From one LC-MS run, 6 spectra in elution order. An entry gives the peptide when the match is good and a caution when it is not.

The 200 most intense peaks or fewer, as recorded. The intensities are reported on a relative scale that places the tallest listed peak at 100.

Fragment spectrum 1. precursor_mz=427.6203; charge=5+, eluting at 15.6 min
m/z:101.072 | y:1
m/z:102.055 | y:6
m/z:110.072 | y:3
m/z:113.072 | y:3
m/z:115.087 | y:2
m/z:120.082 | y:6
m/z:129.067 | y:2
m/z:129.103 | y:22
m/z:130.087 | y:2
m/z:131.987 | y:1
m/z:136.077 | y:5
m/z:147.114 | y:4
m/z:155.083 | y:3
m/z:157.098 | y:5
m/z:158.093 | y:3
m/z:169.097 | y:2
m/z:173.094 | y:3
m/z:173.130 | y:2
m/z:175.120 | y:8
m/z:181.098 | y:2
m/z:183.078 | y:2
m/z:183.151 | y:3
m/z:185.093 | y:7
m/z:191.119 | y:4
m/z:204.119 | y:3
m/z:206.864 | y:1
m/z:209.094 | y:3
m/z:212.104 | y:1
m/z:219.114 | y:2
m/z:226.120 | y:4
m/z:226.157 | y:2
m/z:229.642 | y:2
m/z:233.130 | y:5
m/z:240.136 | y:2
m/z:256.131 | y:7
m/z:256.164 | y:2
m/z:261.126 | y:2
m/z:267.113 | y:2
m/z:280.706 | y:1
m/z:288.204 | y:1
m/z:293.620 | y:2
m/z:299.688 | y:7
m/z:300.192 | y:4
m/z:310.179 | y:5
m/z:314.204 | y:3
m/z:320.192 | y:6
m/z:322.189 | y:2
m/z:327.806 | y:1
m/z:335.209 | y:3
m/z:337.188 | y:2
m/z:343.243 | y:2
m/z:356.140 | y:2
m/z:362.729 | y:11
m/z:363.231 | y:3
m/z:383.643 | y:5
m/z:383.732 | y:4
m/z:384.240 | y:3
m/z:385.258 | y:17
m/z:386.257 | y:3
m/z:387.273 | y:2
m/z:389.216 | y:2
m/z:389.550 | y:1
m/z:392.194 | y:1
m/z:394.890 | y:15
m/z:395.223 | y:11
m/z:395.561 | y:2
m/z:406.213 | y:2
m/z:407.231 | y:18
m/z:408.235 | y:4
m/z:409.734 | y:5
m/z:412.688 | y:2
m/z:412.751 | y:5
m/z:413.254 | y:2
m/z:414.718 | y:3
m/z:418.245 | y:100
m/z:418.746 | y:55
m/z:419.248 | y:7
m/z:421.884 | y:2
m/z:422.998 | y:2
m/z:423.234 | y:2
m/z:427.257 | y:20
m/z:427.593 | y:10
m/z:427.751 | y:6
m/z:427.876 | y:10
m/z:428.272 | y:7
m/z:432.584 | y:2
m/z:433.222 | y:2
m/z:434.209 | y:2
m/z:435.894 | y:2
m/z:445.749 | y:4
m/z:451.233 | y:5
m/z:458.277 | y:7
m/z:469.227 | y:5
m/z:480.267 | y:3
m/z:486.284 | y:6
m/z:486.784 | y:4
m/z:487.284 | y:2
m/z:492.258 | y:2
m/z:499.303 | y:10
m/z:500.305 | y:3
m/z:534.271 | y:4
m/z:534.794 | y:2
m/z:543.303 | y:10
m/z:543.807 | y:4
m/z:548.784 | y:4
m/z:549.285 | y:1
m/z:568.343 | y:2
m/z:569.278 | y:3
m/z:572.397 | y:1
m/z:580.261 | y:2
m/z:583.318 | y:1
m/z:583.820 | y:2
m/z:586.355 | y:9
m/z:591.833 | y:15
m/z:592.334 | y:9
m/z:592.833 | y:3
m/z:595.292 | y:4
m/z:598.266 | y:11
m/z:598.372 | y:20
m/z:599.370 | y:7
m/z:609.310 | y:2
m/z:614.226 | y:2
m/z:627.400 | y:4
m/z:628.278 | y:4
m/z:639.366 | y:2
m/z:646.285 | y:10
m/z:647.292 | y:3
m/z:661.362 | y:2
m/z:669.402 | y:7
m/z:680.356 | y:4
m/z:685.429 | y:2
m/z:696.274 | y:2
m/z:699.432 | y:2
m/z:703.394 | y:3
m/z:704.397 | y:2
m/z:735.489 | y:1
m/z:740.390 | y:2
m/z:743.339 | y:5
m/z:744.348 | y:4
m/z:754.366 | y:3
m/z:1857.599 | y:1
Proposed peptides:
  AM[+15.9949]HEEPQIPNFGKPGRGPR | 0.99
Theoretical neutral mass: 2133.0538 Da; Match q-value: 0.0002; Protein's organism: Acididesulfobacillus acetoxydans; Measured neutral mass: 2133.065 Da
Matched peaks:
- 101.072: imm. Q
- 102.055: imm. E
- 110.072: imm. H
- 120.082: imm. F
- 155.083: b2-CH4SO
- 158.093: y1-NH3
- 175.120: y1
- 320.192: y6²⁺
- 356.140: b3
- 384.240: y7²⁺
- 394.890: y11³⁺
- 395.223: y11³⁺ M+1
- 395.561: y11³⁺ M+2
- 412.751: y8²⁺
- 413.254: y8²⁺ M+1
- 432.584: y12³⁺
- 486.284: y9²⁺
- 486.784: y9²⁺ M+1
- 487.284: y9²⁺ M+2
- 534.271: precursor⁴⁺
- 534.794: y10-NH3²⁺
- 543.303: y10²⁺
- 543.807: y10²⁺ M+1
- 583.318: y11-NH3²⁺
- 583.820: y11-NH3²⁺ M+1
- 591.833: y11²⁺
- 592.334: y11²⁺ M+1
- 592.833: y11²⁺ M+2
- 614.226: b5
- 639.366: y6
Another precursor seems to contribute: KTVVTGVEM[+15.9949]FR, 3+, precursor 428.23. Ions: y2 322.189, y3 469.227, b6 586.355, y4 598.266, b7 685.429

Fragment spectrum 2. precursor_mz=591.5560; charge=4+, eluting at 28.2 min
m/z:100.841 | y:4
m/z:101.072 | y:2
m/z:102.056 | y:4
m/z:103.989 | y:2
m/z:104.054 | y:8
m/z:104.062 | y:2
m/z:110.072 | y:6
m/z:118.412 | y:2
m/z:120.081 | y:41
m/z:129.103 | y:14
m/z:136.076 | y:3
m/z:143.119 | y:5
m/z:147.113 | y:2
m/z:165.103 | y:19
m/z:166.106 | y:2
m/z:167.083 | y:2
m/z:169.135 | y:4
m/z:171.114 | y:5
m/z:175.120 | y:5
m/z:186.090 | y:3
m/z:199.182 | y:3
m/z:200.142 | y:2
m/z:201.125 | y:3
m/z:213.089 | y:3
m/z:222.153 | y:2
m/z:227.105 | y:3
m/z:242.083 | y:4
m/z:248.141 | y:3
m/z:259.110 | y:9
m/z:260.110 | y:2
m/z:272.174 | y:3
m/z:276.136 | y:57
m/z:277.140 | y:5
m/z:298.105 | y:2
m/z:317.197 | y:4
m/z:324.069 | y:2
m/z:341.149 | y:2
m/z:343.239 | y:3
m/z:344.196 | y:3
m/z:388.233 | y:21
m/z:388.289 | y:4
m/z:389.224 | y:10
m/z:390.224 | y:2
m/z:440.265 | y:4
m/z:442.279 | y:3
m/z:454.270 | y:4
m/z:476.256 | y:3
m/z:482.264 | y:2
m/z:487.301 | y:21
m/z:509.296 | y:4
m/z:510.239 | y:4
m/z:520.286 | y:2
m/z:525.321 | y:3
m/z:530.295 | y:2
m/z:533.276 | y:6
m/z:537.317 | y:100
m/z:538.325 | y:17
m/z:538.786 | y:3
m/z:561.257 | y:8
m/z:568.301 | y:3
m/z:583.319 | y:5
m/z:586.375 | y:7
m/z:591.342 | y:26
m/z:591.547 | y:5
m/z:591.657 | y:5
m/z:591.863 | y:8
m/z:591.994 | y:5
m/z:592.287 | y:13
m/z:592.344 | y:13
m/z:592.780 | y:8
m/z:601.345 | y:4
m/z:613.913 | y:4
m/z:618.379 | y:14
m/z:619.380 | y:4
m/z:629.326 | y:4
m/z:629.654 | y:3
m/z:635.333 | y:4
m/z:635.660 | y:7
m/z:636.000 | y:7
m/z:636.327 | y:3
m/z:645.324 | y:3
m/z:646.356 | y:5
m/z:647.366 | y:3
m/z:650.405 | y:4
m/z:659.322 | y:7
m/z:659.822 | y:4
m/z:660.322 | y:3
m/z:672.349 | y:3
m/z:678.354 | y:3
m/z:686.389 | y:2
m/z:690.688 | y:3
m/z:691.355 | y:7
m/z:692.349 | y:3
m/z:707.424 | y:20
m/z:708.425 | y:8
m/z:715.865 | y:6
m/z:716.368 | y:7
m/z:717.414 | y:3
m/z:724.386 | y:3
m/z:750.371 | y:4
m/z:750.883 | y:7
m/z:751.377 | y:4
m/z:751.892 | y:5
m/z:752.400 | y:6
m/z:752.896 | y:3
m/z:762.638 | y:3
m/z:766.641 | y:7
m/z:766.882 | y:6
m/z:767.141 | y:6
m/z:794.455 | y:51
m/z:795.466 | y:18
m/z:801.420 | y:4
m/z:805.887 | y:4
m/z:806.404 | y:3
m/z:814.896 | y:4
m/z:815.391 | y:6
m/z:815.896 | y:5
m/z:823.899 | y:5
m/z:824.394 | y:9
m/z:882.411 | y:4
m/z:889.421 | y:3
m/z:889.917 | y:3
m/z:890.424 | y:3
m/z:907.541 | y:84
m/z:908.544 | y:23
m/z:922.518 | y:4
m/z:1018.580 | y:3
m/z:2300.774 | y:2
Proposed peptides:
  MVNIAM[+15.9949]HGHNPVLSEMVVAAAR | 0.55
  M[+15.9949]VNIAMHGHNPVLSEMVVAAAR | 0.35
Protein's organism: Acididesulfobacillus acetoxydans; Measured neutral mass: 2362.195 Da
Matched peaks, taking the likeliest candidate:
- 102.056: imm. E
- 104.054: imm. M
- 110.072: imm. H
- 175.120: y1
- 317.197: y3
- 388.233: y4
- 487.301: y5
- 561.257: b10²⁺
- 586.375: y6
- 659.322: b12²⁺
- 659.822: b12²⁺ M+1
- 660.322: b12²⁺ M+2
- 715.865: b13²⁺
- 716.368: b13²⁺ M+1
- 717.414: y7
- 750.371: b14-H2O²⁺
- 806.404: b8-CH4SO
- 814.896: b15-H2O²⁺
- 815.391: b15-NH3²⁺
- 815.896: b15-NH3²⁺ M+1
- 823.899: b15²⁺
- 824.394: b15²⁺ M+1
- 889.421: b16²⁺
- 889.917: b16²⁺ M+1
- 890.424: b16²⁺ M+2
Another precursor seems to contribute: FQLSGIPPAPR, 2+, precursor 591.84. Ions: y2 272.174, b2 276.136, b3 389.224, y4 440.265, b4 476.256, b5 533.276, y5 537.317, y6 650.405, y7 707.424, y8 794.455, y9 907.541

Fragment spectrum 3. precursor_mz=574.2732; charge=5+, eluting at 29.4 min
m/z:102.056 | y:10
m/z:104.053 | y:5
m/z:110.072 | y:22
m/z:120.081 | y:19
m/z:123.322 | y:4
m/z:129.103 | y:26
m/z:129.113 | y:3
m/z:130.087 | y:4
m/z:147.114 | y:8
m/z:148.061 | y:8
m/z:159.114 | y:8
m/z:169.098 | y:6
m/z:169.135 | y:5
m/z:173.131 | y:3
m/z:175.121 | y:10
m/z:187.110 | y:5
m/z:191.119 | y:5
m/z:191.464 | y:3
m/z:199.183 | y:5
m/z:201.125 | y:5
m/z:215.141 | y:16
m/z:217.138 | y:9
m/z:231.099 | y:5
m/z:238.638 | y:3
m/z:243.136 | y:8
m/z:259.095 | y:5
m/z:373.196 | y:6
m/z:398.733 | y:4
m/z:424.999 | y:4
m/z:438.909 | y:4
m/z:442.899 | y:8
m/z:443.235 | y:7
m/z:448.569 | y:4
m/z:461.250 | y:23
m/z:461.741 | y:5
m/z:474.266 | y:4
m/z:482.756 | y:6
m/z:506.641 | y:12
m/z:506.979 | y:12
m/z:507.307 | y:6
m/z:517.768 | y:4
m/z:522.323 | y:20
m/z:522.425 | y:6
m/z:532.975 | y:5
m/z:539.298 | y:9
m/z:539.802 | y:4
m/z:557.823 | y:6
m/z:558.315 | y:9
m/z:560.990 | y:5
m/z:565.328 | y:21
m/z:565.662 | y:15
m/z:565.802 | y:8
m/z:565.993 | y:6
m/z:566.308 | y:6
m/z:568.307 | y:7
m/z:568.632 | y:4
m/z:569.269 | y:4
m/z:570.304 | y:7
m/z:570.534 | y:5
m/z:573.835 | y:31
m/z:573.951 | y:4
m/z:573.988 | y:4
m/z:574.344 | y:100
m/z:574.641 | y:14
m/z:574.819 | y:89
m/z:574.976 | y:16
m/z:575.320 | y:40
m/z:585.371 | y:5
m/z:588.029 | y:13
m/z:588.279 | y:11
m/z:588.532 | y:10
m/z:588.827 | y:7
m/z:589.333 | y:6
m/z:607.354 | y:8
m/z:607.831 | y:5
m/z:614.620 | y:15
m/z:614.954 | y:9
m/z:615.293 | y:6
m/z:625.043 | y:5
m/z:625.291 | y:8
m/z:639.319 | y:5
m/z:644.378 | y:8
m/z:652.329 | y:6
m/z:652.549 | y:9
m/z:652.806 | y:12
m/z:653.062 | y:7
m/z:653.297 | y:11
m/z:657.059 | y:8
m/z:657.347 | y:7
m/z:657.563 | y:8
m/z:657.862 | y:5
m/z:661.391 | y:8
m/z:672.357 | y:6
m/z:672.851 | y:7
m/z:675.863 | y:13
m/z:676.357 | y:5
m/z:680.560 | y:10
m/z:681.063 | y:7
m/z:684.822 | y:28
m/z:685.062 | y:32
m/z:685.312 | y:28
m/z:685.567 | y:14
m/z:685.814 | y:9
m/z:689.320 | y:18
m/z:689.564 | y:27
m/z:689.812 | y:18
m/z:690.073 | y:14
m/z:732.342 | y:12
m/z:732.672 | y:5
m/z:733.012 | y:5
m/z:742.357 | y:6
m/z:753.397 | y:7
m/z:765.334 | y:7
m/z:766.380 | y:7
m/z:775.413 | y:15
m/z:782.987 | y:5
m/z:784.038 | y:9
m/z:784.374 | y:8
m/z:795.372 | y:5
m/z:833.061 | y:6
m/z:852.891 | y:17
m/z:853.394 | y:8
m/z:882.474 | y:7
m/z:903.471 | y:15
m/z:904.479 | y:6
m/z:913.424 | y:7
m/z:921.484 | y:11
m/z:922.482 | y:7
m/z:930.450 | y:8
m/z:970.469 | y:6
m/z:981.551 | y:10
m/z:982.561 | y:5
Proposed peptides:
  IEEFHQEIHDMDEHLFRNNTNAK | 0.90
Theoretical neutral mass: 2866.3093 Da; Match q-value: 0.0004; Protein's organism: Acididesulfobacillus acetoxydans; Measured neutral mass: 2866.330 Da
Matched peaks:
- 102.056: imm. E
- 104.053: imm. M
- 110.072: imm. H
- 120.081: imm. F
- 129.103: y1-H2O
- 130.087: y1-NH3
- 147.114: y1
- 201.125: y2-NH3
- 215.141: a2
- 243.136: b2
- 448.569: y11³⁺
- 482.756: y8²⁺
- 539.298: y9²⁺
- 539.802: y9²⁺ M+1
- 607.831: y10²⁺
- 614.620: y15³⁺
- 614.954: y15³⁺ M+1
- 615.293: y15³⁺ M+2
- 672.357: y11²⁺
- 852.891: y14²⁺
- 853.394: y14²⁺ M+1
- 913.424: b7

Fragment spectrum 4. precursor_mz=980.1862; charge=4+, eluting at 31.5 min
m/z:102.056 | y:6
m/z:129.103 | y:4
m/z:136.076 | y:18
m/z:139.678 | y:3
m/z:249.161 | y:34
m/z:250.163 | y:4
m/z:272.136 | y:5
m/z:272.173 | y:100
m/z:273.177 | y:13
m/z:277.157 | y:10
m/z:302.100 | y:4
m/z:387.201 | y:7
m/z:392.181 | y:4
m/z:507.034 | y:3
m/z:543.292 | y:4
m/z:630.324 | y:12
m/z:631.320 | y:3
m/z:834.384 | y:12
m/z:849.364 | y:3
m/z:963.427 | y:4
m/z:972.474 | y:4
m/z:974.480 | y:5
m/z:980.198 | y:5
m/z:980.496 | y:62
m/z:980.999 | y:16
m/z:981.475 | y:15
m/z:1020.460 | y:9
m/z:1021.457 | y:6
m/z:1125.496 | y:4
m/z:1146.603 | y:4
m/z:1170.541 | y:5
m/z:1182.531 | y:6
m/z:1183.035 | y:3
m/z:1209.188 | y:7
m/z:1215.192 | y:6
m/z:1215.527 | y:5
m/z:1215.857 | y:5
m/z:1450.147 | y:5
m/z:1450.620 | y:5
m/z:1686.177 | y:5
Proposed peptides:
  LYDGEDVEGFNQKDLKDLMQEGDEEGEGM[+15.9949]SGVDPR | 0.90
Theoretical neutral mass: 3916.6891 Da; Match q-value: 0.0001; Protein's organism: Acididesulfobacillus acetoxydans; Measured neutral mass: 3916.716 Da
Matched peaks:
- 102.056: imm. E
- 136.076: imm. Y
- 249.161: a2
- 250.163: a2 M+1
- 272.173: y2
- 273.177: y2 M+1
- 277.157: b2
- 302.100: internal-DGE
- 387.201: y3
- 392.181: b3
- 543.292: y5
- 630.324: y6
- 834.384: y8
- 963.427: y9

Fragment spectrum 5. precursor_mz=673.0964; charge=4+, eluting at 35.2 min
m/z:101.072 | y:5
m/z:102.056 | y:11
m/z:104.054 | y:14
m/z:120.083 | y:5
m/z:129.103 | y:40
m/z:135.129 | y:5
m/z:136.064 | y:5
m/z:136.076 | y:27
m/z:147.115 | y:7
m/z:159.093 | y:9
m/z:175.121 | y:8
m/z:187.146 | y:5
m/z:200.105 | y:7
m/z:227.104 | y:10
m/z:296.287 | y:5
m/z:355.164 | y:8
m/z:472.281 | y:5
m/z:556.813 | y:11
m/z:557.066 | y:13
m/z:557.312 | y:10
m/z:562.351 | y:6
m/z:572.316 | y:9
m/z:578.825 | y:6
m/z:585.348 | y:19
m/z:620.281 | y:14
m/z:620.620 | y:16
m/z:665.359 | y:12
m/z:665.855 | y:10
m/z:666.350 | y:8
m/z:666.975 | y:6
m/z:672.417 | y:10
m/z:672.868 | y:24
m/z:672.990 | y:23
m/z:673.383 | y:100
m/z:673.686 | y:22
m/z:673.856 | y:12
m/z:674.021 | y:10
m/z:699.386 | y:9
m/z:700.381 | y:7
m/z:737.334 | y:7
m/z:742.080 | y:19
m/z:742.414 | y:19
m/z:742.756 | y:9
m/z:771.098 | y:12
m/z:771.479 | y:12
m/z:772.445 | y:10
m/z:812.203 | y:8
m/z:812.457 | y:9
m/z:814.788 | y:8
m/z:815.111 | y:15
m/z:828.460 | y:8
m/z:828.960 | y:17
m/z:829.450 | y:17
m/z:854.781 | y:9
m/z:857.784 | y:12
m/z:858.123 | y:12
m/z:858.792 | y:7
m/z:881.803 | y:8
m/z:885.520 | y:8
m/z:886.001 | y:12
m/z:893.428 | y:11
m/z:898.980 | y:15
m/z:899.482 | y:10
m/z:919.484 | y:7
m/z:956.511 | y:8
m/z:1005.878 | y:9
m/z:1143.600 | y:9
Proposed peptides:
  YKGLGEMNPEQLWETTLNPANRK | 0.90
Theoretical neutral mass: 2688.3330 Da; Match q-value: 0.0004; Protein's organism: Acididesulfobacillus acetoxydans; Measured neutral mass: 2688.356 Da
Matched peaks:
- 101.072: imm. Q
- 102.056: imm. E
- 104.054: imm. M
- 129.103: y1-H2O
- 136.076: imm. Y
- 147.115: y1
- 159.093: imm. W
- 355.164: internal-PEQ
- 572.316: y10²⁺
- 585.348: y5
- 665.359: y11²⁺
- 665.855: y11²⁺ M+1
- 699.386: y6
- 893.428: b8
- 898.980: y15²⁺
- 899.482: y15²⁺ M+1

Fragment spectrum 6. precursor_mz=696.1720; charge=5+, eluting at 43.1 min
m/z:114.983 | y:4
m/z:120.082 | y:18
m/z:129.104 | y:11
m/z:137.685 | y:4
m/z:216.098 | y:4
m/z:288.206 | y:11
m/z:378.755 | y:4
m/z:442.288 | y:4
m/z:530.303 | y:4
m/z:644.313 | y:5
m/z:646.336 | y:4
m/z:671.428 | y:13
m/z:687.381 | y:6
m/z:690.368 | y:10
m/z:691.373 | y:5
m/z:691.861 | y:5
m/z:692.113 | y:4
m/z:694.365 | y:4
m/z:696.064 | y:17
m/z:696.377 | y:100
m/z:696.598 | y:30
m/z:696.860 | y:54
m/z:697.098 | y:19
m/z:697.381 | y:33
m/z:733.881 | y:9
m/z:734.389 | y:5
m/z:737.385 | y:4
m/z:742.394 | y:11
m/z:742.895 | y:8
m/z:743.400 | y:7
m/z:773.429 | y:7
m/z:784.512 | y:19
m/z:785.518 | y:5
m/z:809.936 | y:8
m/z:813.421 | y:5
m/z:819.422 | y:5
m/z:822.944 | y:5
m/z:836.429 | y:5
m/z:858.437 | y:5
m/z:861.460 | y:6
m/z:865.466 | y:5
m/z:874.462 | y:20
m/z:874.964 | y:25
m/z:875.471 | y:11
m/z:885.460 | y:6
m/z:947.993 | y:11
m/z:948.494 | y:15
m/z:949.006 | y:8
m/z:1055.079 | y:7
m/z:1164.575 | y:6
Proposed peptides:
  FKDKELDFSRIPAAEFVNTINNPAMKPDIR | 0.60
Measured neutral mass: 3475.824 Da
Matched peaks:
- 120.082: imm. F
- 288.206: y2
- 690.368: b11²⁺
- 733.881: y13-NH3²⁺
- 734.389: y13-NH3²⁺ M+1
- 742.394: y13²⁺
- 742.895: y13²⁺ M+1
- 743.400: y13²⁺ M+2
- 809.936: b14²⁺
- 813.421: y7-NH3
- 858.437: b7-H2O
- 865.466: y15²⁺
- 874.462: b15²⁺
- 874.964: b15²⁺ M+1
- 875.471: b15²⁺ M+2
- 947.993: b16²⁺
- 948.494: b16²⁺ M+1

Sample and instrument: The sample was prepared from Acididesulfobacillus acetoxydans. The sample: strain: DSM 29876; material: cells; medium: anoxic basal medium with glycerol and yeast extract; time: mid-exponential phase; treatment: sulfate as electron acceptor (20 mM sulfate). Enzyme used for proteolysis: trypsin. The instrument was Orbitrap Exploris 480, and the fragmentation method was HCD.